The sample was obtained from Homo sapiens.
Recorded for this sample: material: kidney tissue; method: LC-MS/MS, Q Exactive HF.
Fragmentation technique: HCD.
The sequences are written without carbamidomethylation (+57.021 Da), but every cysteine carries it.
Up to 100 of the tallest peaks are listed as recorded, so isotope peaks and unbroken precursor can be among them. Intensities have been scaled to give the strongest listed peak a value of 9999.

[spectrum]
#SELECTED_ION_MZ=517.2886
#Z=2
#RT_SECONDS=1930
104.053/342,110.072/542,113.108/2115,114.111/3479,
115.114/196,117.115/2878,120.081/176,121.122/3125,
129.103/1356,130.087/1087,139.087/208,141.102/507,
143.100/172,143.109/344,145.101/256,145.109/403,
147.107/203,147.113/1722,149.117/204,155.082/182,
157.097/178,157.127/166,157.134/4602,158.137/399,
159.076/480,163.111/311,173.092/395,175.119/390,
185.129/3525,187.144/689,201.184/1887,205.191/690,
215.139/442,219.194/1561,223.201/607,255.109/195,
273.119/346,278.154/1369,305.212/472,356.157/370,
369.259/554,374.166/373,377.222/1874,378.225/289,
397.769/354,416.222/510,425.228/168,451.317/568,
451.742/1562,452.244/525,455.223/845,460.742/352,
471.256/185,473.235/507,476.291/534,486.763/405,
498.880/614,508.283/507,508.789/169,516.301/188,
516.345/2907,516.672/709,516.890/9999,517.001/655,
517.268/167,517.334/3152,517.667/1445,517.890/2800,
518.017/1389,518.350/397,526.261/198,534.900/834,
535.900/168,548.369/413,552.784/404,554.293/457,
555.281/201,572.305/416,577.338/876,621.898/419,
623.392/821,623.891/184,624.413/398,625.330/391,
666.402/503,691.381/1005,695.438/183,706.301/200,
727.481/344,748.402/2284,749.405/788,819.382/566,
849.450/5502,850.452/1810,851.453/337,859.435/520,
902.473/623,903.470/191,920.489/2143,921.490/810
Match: LATGNTVVMK (0.99)
Modified residues: none | Chemical formula: C44H80N12O14S | Mass error: -1.1 ppm | Matched intensity: 40% | Taxon: Homo sapiens | Residues the ladder does not order: none
Interpreted peaks:
- imm(M), 104.053
- y1-H2O, 129.103
- y1-NH3, 130.087
- y1, 147.113
- internal-AT-H2O, 155.082
- a2, 157.134
- a2 iso1, 158.137
- internal-TG, 159.076
- internal-AT, 173.092
- b2, 185.129
- internal-TGN-H2O, 255.109
- internal-TGN, 273.119
- y2, 278.154
- internal-TGNT, 374.166
- y3, 377.222
- y3 iso1, 378.225
- y8-H2O++, 416.222
- y8++, 425.228
- y9-H2O++, 451.742
- y9-H2O++ iso1, 452.244
- y9++, 460.742
- y4, 476.291
- parent-H2O++, 508.283
- parent-H2O++ iso1, 508.789
- y5, 577.338
- y6, 691.381
- y7, 748.402
- y7 iso1, 749.405
- y8, 849.450
- y8 iso1, 850.452
- y8 iso2, 851.453
- y9-H2O, 902.473
- y9-H2O iso1, 903.470
- y9, 920.489
- y9 iso1, 921.490